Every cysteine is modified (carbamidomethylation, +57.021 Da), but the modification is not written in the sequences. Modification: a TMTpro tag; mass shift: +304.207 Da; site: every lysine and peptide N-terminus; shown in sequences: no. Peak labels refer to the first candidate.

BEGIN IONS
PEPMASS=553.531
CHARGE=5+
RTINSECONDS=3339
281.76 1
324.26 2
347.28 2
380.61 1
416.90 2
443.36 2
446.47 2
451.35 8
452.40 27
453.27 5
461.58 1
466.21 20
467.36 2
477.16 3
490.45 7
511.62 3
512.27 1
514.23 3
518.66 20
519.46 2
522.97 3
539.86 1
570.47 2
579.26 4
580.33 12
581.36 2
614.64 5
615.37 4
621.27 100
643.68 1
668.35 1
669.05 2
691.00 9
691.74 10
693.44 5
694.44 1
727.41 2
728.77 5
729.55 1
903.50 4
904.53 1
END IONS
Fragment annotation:
451.35 → y1 +K
580.33 → y2 +E
693.44 → y3 +L
903.50 → y5 +PL
452.40 → y5²⁺
490.45 → b3²⁺ +LKE
570.47 → b4²⁺ +C
621.27 → b7³⁺ +CEK
691.00 → b9³⁺ +PL
581.36 → y2+i
694.44 → y3+i
904.53 → y5+i
Putative peptide: LKECCEKPLLEK (prob. 99%)
PTMs: only the fixed ones; Formula: C98[13C]28H215N21[15N]8O33S2; Calculated monoisotopic mass: 2762.6181 Da; Backbone bonds with an ion: 6 of 11; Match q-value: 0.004; From protein: Albumin (ALB, P02768); Protein positions: 299-310; Neutral mass: 2762.619 Da

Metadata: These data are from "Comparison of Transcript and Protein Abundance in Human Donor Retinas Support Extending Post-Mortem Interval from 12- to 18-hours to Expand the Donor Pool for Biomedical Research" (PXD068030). Organism of origin: Homo sapiens. Sample conditions: material: retina (macular punch inferior to fovea); mixed in multiplex: post-mortem interval 12 h and 18 h, 7 donors; fraction: high pH fraction 33% acetonitrile. The proteins were cleaved with trypsin. MS2 spectra: CID, acquired on Orbitrap Eclipse. Fragment masses are of low resolution, good to about 0.5 m/z.